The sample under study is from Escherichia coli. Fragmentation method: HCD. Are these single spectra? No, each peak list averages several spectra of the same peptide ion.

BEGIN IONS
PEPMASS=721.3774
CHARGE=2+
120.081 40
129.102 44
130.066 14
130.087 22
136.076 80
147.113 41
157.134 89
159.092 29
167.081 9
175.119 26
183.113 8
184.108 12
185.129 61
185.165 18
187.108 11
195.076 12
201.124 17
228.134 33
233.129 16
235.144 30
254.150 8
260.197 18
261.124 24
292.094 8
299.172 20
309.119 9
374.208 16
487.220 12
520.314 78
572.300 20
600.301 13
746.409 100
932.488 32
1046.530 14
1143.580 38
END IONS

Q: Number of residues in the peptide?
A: The peptide is 12 residues long.

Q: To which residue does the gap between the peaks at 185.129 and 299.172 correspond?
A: They sit 114.043 apart, and that matches asparagine (N) (residue mass 114.043).

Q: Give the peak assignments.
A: y1 +K (147.113) | y2 +I (260.197) | y4 +PY (520.314) | y6 +PE (746.409) | y7 +W (932.488) | y8 +N (1046.530) | y9 +P (1143.580) | y9++ (572.300) | b2 +AL (185.129) | b3 +N (299.172) | y1-H2O (129.102) | y1-NH3 (130.087) | a2 (157.134) | internal LN (228.134) | internal PY-CO (233.129) | internal PY (261.124) | internal PYI (374.208) | internal PEPY (487.220) | internal PEPYI (600.301) | immonium Y (136.076) | immonium W (159.092)

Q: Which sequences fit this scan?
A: ALNPNWPEPYIK
Match confidence: 99%
Runners-up: n/a

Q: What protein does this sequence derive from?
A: Prophage repressor CohE (cohE, P75974), residues 189 to 200.

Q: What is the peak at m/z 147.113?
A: The ion y1 gives the peak at m/z 147.113; it corresponds to the last residue (K), charge 1+.

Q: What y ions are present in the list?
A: y1, y2, y4, y6, y7, y8 and y9.

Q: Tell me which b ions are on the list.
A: b2 and b3.